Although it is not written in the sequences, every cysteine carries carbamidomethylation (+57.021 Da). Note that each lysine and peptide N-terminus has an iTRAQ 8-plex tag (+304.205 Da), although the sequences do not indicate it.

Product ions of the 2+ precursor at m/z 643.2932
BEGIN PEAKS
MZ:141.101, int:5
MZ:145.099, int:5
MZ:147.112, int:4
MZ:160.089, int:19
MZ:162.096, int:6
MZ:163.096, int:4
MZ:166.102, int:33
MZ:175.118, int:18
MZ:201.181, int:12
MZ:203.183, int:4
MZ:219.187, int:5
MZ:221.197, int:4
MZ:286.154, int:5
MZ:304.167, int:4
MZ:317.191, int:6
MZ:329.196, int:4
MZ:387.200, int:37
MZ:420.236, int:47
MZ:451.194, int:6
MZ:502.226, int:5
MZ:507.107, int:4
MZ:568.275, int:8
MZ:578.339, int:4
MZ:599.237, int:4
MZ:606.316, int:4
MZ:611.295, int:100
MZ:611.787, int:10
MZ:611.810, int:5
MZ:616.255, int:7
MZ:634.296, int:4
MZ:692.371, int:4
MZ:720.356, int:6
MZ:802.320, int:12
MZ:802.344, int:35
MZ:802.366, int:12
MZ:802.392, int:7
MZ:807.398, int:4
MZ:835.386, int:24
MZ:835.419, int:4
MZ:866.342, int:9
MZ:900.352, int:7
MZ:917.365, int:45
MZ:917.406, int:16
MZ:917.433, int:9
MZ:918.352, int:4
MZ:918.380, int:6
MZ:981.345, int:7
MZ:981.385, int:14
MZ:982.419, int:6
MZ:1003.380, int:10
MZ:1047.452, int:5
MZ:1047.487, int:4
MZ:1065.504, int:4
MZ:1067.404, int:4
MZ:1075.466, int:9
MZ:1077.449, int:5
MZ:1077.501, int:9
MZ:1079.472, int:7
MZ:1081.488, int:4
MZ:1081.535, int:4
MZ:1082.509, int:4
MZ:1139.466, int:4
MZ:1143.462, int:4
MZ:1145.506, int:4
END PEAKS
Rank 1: DWNDM(+15.99)ER
Certainty: firm, 99%
Modified residues: oxidation on M5 | Chemical formula: C46[13C]7H80N15[15N]O19S | Monoisotopic mass: 1284.5712 Da | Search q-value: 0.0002 | Order not shown by the fragments: none
Annotated peaks: 175.118: y1, 387.200: y3-CH4SO, 420.236: b1, 451.194: y3, 502.226: y4-CH4SO, 606.316: b2, 611.295: precursor-CH4SO++, 720.356: b3, 802.344: y6-CH4SO, 835.386: b4, 866.342: y6, 982.419: b5

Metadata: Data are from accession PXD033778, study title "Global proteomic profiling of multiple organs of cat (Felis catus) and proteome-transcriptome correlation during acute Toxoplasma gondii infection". The sample derives from Felis catus. Sample conditions: time: 7 days post-infection. The digestion used trypsin. Instrument used: TripleTOF 5600.